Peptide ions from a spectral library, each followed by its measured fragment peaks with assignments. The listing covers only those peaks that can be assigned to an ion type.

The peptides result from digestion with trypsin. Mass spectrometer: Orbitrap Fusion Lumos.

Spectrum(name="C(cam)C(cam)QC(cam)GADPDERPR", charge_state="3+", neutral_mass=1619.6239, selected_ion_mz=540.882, MZ=[175.119, 213.087, 272.171, 289.096, 321.069, 404.123, 449.128, 557.317, 752.370, 769.394, 955.452, 1012.481, 1172.511, 1283.545, 1300.570, 1460.594], rel=[6, 4, 6, 4, 6, 4, 3, 43, 15, 100, 4, 21, 21, 17, 10, 8], annotation=["y(1)", "int. DP", "y(2)", "int. C(cam)Q", "b(2)", "int. C(cam)GAD", "b(3)", "y(4)", "y(6)-NH3", "y(6)", "y(8)", "y(9)", "y(10)", "y(11)-NH3", "y(11)", "y(12)"])
Chance of being right: 99%

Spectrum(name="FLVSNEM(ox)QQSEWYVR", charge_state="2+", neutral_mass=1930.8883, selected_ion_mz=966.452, MZ=[175.118, 202.082, 217.081, 233.165, 261.160, 274.187, 331.127, 437.250, 623.330, 752.374, 839.405, 949.460, 950.446, 1077.510, 1078.502, 1095.518, 1178.558, 1242.562, 1307.603, 1371.594, 1421.647, 1508.680, 1572.688, 1607.750], rel=[26, 7, 6, 82, 57, 10, 8, 31, 49, 21, 54, 6, 9, 9, 25, 47, 59, 12, 42, 8, 42, 100, 18, 26], annotation=["y(1)", "int. SN", "int. SE", "a(2)", "b(2)", "y(2)", "int. SNE", "y(3)", "y(4)", "y(5)", "y(6)", "y(7)-H2O", "y(7)-NH3", "y(8)-H2O", "y(8)-NH3", "y(8)", "y(9)-CH4SO", "y(9)", "y(10)-CH4SO", "y(10)", "y(11)-CH4SO", "y(12)-CH4SO", "y(12)", "y(13)-CH4SO"])
Chance of being right: 99%

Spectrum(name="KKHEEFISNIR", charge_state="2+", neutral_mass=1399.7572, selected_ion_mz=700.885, MZ=[175.119, 267.109, 489.279, 636.835, 749.425, 878.468, 1007.511, 1144.562], rel=[18, 10, 6, 8, 19, 35, 55, 100], annotation=["y(1)", "int. HE", "y(4)", "y(10)^2", "y(6)", "y(7)", "y(8)", "y(9)"])
Chance of being right: 99%